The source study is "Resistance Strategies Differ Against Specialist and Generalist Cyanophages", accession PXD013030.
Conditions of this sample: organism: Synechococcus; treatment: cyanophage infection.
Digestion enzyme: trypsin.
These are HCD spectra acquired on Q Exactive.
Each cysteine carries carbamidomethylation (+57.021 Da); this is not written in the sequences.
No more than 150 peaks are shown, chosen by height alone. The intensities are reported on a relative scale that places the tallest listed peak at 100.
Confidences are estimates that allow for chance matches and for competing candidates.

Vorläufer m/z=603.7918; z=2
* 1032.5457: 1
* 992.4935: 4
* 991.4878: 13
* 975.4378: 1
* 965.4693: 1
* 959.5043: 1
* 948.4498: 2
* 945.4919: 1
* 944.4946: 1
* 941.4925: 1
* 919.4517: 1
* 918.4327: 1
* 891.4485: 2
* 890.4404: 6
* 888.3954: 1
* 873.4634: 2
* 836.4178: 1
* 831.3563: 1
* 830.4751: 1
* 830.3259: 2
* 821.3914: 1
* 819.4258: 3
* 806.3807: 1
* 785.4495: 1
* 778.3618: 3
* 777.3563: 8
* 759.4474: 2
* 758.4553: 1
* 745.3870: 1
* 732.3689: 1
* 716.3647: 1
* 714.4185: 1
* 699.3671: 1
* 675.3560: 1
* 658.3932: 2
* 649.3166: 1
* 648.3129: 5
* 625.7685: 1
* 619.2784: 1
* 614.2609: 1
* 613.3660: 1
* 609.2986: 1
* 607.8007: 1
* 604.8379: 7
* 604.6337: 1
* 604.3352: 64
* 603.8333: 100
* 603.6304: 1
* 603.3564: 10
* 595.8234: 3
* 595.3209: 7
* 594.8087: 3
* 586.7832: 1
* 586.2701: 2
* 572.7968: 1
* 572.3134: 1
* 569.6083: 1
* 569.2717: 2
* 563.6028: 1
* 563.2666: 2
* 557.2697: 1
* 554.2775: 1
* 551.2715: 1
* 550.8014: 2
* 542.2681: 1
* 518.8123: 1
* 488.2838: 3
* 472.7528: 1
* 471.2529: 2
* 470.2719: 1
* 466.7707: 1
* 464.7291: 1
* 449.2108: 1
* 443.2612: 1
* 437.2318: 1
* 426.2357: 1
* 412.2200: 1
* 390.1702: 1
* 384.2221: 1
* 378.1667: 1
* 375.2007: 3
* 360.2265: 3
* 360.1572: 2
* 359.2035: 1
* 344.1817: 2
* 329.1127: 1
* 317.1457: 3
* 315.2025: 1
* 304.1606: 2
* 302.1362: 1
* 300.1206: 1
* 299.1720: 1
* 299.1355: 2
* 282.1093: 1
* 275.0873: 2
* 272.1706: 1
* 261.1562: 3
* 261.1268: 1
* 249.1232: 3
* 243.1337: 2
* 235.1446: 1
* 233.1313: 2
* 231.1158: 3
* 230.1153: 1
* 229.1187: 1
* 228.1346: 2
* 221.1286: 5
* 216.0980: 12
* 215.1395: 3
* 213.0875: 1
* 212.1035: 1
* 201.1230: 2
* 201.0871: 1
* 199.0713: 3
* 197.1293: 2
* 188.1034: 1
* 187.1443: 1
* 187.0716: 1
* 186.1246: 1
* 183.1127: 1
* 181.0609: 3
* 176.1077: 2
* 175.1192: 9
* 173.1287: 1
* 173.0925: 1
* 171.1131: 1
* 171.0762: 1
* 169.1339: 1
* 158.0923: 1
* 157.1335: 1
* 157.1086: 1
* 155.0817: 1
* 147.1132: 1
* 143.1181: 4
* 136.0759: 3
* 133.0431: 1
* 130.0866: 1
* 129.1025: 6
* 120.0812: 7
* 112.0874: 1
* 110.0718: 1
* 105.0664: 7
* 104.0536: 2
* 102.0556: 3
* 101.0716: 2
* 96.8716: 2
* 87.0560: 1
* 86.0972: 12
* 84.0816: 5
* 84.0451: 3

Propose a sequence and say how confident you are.
* SQTLECIAER - 99%

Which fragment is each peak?
175.12 y1 +R, 304.16 y2 +E, 375.20 y3 +A, 488.28 y4 +I, 648.31 y5 +C, 777.36 y6 +E, 890.44 y7 +L, 991.49 y8 +T, 216.10 b2 +SQ, 317.15 b3 +T, 157.11 y1-H2O, 158.09 y1-NH3, 470.27 y4-H2O, 471.25 y4-NH3, 551.27 y9-H2O++, 199.07 b2-NH3, 299.14 b3-H2O, 300.12 b3-NH3, 412.22 b4-H2O, 188.10 a2, 344.18 internal-TLE, 84.05 immonium E-H2O, 86.10 immonium L/I, 101.07 immonium Q, 102.06 immonium E, 112.09 immonium R-NH3, 133.04 immonium C(cam), 649.32 y5 isotope, 778.36 y6 isotope, 891.45 y7 isotope, 992.49 y8 isotope